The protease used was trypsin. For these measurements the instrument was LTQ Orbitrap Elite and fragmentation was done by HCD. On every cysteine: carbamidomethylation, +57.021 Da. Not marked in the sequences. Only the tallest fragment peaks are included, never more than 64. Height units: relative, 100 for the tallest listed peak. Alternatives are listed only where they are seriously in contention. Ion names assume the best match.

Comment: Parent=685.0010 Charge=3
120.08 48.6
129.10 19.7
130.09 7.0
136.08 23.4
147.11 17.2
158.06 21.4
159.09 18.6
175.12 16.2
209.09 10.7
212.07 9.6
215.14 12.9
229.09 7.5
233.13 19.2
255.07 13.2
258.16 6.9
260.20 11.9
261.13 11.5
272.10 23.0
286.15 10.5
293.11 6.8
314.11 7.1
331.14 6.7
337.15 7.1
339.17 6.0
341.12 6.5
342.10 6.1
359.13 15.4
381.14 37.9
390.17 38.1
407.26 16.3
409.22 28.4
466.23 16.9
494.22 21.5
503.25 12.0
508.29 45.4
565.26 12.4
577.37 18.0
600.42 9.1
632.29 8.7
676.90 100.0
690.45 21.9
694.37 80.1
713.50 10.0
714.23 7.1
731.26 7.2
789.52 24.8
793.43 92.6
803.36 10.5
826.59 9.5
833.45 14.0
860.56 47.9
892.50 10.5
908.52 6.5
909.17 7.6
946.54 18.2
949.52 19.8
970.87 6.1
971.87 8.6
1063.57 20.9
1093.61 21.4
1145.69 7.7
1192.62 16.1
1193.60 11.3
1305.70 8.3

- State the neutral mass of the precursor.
  The calculation (m/z − 1.00728) × 3 returns 2051.981 Da.

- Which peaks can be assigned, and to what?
  immonium F 120.08, immonium Y 136.08, b1 158.06, immonium W 159.09, y1 175.12, b2-NH3 255.07, int. VW-CO 258.16, b2 272.10, int. VW 286.15, int. YE 293.11, a3 331.14, y5-NH3^2+ 339.17, b3-H2O 341.12, b3-NH3 342.10, b3 359.13, int. PYE 390.17, y3 409.22, int. PYEI 503.25, y4 508.29, y5 694.37, b6-NH3 731.26, y6 793.43, y7 892.50, y8 949.52, y9 1063.57, y10 1192.62, y11 1305.70

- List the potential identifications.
  1. (+43.01)-NNSPYEIENGVVWVSFR: high

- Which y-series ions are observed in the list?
  y1, y3, y4, y5, y6, y7, y8, y9, y10 and y11.